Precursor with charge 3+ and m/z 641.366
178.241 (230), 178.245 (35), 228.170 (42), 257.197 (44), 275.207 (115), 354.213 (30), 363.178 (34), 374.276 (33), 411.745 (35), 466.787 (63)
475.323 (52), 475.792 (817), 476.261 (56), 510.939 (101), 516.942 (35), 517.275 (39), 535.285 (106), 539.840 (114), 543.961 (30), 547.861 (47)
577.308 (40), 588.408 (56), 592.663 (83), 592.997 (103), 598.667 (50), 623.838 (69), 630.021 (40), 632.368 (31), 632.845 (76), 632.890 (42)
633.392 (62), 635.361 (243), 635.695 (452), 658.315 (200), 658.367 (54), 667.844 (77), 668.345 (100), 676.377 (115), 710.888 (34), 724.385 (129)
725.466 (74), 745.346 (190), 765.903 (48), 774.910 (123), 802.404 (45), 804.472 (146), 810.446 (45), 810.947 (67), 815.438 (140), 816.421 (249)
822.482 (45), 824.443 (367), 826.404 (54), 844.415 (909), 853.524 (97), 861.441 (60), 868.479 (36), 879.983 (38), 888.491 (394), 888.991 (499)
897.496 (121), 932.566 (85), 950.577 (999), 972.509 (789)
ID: AVSREDSVKPGAHLTVKK [very strong, 99%]
Modified residues: none
Formula: C83H144N26O26
Bonds covered: 11 of 17
Species: Homo sapiens
Peak annotations: {"int. VK": 228.170, "y2-H2O": 257.197, "y2": 275.207, "int. KPGA": 354.213, "int. PGAH": 363.178, "y3": 374.276, "y9-H2O^2+": 466.787, "y4": 475.323, "y9^2+": 475.792, "int. PGAHL": 476.261, "b10^2+": 535.285, "y10^2+": 539.840, "int. PGAHLT": 577.308, "y5": 588.408, "y12^2+": 632.890, "y12^2+ isotope": 633.392, "parent-H2O^3+": 635.361, "parent-NH3^3+": 635.695, "b6": 658.315, "b13^2+": 667.844, "b13^2+ isotope": 668.345, "b14^2+": 724.385, "y6": 725.466, "b7": 745.346, "b15-H2O^2+": 765.903, "b15^2+": 774.910, "b16-H2O^2+": 815.438, "a8": 816.421, "b16^2+": 824.443, "b8-H2O": 826.404, "b8": 844.415, "y8": 853.524, "b17-NH3^2+": 879.983, "b17^2+": 888.491, "b17^2+ isotope": 888.991, "y9-H2O": 932.566, "y9": 950.577, "b9": 972.509}

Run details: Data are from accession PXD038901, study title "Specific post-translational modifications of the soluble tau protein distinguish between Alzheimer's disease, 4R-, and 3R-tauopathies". The sample derives from Homo sapiens. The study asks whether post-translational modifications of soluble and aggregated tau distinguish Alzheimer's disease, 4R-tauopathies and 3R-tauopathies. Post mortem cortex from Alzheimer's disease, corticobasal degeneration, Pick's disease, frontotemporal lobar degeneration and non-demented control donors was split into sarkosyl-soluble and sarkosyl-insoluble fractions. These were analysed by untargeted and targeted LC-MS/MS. Experimental condition: material: post mortem brain cortex. Protein digestion was performed with trypsin. Fragmentation by HCD; spectra measured on Orbitrap Fusion Lumos.